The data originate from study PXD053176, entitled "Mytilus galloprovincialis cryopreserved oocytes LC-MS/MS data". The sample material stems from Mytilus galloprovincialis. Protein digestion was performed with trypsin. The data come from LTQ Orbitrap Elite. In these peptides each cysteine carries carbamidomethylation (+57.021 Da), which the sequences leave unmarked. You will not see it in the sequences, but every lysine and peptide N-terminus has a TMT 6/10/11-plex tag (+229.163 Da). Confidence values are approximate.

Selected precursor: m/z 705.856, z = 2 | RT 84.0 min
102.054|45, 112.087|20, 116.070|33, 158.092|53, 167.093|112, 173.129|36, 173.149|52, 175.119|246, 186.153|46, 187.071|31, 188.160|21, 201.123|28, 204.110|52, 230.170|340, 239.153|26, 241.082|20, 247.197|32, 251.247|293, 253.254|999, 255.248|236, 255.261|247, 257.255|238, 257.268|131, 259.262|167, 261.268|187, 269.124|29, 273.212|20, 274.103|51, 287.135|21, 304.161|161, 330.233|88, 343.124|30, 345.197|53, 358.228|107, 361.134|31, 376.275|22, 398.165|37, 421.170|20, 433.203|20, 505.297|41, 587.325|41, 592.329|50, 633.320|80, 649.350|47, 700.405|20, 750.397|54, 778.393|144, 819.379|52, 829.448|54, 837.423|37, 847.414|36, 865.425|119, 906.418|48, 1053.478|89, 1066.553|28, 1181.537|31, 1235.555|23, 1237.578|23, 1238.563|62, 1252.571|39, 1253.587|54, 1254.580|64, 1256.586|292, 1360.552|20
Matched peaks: 175.119 [y1 +R]; 304.161 [y2 +E]; 433.203 [y3 +E]; 633.320 [y5 +SI]; 819.379 [y7 +GE]; 906.418 [y8 +S]; 1053.478 [y9 +F]; 358.228 [b1 +Q]; 505.297 [b2 +F]; 592.329 [b3 +S]; 649.350 [b4 +G]; 778.393 [b5 +E]; 865.425 [b6 +S]; 158.092 [y1-NH3]; 287.135 [y2-NH3]; 847.414 [b6-H2O]; 330.233 [a1]; 750.397 [a5]; 274.103 [internal SGE]; 361.134 [internal SGES]; 421.170 [internal FSGE]; 102.054 [imm E]; 112.087 [imm R-NH3]; 230.170 [cleaved tag]
First choice: QFSGESIEER
Confidence in the match: confident, 99%
Alternative assignments: none
Mods: only the fixed ones; Formula: C57[13C]4H96N15[15N]O22; Protein match: Eukaryotic translation elongation factor 1 epsilon-1 (MGAL_10B049813, A0A8B6BRW6); Residues the ladder does not order: none